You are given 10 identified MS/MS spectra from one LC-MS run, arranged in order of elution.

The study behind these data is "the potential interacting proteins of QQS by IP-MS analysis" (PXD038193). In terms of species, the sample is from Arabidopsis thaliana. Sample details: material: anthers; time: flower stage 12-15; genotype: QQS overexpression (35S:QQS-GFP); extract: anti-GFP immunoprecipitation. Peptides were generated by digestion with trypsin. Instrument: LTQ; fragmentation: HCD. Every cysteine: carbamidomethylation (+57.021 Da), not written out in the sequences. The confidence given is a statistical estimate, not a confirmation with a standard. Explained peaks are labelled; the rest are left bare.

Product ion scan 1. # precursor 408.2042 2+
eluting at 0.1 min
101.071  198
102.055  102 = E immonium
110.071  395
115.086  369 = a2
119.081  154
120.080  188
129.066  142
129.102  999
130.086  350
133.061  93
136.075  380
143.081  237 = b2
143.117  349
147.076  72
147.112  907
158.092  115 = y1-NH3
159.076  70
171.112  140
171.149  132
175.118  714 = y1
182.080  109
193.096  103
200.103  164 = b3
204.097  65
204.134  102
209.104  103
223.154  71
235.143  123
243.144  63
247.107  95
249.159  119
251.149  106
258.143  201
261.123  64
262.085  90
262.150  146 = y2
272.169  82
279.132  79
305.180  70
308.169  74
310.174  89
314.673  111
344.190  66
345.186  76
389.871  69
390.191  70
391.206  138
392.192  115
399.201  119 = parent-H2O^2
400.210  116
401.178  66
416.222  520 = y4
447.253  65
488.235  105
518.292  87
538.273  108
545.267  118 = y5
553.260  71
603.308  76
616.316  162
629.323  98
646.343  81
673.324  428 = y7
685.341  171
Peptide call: AAGAEPGSR, probability 99%
Explained intensity: 27%

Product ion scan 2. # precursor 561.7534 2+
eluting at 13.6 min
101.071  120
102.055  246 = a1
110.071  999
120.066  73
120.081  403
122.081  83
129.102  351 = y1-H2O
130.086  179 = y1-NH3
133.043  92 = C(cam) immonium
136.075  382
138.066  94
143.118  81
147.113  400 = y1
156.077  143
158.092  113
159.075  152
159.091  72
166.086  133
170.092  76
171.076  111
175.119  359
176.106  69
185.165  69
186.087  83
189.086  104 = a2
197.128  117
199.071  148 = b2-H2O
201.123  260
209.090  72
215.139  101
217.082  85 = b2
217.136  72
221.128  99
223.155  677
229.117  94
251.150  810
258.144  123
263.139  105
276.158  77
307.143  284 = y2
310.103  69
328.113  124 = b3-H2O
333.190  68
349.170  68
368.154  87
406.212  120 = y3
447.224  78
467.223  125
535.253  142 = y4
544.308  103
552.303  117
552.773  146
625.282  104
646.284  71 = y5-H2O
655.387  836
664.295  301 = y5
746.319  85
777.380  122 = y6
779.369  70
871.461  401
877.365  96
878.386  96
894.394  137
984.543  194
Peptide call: ESEIEEVCK, probability 99%
Explained intensity: 23%
Probable co-eluting peptide: HLTDPNVAVR (2+, m/z 561.31): y1 (175.119), b2 (251.150), b4 (467.223), y6 (655.387), y8 (871.461), y9 (984.543)

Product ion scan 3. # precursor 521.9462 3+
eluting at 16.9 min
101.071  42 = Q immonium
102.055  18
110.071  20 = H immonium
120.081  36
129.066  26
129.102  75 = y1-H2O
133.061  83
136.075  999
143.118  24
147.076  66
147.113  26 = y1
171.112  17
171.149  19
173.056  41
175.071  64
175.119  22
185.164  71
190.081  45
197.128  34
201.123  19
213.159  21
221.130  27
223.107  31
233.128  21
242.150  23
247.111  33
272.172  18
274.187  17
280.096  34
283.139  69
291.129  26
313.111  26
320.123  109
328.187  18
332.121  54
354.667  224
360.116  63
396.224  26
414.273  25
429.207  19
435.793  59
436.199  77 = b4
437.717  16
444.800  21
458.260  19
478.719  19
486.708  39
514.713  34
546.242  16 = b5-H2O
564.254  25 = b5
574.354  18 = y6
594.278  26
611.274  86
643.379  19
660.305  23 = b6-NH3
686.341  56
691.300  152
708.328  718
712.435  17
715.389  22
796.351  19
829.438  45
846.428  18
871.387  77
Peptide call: HPNSQIQNAAVSAVK, probability 90%
Explained intensity: 8%

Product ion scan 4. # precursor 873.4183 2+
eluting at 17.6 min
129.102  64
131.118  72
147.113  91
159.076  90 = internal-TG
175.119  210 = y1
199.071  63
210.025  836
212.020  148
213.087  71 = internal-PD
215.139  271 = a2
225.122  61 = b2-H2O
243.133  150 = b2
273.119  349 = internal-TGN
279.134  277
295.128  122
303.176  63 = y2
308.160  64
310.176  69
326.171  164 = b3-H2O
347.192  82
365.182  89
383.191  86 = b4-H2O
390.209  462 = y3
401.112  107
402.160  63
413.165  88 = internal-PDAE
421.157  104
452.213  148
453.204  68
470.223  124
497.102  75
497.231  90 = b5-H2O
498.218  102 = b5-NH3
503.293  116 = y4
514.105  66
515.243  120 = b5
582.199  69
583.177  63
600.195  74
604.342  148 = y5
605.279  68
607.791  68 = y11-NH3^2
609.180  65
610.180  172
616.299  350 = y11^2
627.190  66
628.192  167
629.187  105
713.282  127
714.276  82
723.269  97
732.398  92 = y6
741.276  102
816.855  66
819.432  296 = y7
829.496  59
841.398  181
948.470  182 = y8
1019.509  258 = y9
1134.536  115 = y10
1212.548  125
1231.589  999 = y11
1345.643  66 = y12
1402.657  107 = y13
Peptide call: ELTGNPDAESQTISQR, probability 99%
Explained intensity: 54%
From protein: Small ribosomal subunit protein mL104 (rPPR9) (PNM1, Q9FME4)
Residues: 82-97
Probable co-eluting peptide: ICM[+15.9949]LGDAQHVEEAEK (2+, m/z 873.40): y1 (147.113), y3 (347.192), b3 (421.157), y5 (605.279), y7 (841.398), y11 (1212.548)

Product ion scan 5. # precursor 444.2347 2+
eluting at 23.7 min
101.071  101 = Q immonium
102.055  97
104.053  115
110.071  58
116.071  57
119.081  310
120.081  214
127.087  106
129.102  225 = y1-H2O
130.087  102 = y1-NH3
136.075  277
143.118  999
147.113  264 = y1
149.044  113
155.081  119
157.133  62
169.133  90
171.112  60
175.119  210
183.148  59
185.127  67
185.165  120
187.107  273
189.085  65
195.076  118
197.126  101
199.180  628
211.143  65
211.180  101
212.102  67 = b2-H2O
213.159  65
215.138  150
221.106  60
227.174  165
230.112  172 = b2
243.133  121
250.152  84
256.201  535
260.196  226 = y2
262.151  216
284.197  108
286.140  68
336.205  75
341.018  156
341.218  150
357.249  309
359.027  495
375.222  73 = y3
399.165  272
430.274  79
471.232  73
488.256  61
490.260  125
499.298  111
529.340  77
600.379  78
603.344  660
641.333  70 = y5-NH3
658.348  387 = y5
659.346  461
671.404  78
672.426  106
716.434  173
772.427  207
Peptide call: TQPWDIK, probability 90%
Explained intensity: 15%

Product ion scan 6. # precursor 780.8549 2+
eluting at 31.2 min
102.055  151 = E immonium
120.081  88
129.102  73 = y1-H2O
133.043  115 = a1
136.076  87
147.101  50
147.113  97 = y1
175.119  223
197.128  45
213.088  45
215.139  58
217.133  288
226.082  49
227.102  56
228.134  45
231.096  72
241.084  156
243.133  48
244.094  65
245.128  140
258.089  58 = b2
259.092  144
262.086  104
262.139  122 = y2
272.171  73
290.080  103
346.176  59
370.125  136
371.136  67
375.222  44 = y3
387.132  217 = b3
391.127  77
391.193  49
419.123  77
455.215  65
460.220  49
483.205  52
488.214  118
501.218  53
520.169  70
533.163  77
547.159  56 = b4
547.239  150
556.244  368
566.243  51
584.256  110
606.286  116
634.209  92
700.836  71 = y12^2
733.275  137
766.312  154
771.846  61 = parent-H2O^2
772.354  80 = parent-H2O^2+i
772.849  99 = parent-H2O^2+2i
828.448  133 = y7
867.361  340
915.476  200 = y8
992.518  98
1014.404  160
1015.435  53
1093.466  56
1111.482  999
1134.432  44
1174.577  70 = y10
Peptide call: CPECVSPLNEIDK, probability 99%
Explained intensity: 22%

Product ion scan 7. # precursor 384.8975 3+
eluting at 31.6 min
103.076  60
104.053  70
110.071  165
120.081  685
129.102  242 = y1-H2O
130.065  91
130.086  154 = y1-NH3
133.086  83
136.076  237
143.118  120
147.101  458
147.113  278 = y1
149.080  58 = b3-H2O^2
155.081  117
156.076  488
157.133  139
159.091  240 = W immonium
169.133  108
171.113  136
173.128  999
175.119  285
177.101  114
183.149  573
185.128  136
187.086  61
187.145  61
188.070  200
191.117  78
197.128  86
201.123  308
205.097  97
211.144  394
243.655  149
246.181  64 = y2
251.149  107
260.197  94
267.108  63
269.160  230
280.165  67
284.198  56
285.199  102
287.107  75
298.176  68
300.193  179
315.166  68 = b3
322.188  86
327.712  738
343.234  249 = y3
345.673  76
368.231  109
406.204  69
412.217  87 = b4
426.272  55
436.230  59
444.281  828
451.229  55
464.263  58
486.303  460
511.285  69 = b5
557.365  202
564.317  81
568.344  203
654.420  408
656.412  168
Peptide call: KGEPVWIPVK, probability 90%
Explained intensity: 12%

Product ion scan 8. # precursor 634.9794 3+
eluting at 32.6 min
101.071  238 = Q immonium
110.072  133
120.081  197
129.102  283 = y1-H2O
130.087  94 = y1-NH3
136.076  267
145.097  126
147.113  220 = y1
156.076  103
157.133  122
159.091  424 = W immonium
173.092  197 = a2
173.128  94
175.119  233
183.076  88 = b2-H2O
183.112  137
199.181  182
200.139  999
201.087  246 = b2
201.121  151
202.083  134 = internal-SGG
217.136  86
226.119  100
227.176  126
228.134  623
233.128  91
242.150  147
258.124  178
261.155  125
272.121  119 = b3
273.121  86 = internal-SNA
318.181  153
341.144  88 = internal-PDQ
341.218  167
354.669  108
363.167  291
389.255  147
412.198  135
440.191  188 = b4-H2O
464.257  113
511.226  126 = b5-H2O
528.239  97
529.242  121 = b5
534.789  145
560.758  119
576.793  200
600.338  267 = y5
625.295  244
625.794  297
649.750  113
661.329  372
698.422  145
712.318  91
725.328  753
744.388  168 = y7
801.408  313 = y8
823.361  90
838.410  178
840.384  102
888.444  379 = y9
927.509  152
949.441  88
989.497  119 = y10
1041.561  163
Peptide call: EAAWAISNATSGGSPDQIK, probability 99%
Explained intensity: 31%

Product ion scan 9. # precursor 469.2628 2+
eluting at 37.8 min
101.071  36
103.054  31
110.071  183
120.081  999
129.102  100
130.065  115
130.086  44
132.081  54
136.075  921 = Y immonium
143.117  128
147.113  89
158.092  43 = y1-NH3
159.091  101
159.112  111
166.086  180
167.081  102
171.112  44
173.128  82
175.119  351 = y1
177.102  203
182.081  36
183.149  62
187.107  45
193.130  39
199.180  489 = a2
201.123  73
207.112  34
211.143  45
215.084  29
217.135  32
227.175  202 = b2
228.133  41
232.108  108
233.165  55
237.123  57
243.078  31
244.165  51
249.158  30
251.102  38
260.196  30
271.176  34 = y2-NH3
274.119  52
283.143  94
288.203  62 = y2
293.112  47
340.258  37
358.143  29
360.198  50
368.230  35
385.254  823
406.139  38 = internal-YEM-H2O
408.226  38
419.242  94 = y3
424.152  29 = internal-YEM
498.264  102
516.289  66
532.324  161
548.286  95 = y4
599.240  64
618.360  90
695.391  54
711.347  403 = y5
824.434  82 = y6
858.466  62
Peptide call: LLYEMLR, probability 99%
Explained intensity: 35%

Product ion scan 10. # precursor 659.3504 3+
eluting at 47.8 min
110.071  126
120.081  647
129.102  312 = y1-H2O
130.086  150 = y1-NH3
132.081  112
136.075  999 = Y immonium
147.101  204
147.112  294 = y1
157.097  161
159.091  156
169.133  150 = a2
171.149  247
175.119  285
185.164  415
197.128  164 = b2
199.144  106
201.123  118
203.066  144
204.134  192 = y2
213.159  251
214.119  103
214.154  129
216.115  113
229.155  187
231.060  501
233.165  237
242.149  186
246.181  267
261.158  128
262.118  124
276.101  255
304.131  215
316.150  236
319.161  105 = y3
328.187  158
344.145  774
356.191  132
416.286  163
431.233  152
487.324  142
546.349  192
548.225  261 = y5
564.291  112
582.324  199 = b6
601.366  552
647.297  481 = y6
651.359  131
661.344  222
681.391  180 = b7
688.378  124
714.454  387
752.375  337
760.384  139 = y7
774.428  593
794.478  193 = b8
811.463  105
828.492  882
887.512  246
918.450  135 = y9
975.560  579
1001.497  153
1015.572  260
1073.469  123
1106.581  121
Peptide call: VPTNGLVLYTGTIVNDDGK, probability 99%
Explained intensity: 24%
From protein: Eukaryotic peptide chain release factor subunit 1-2 (ERF1-2, Q9LPV8)
Residues: 85-103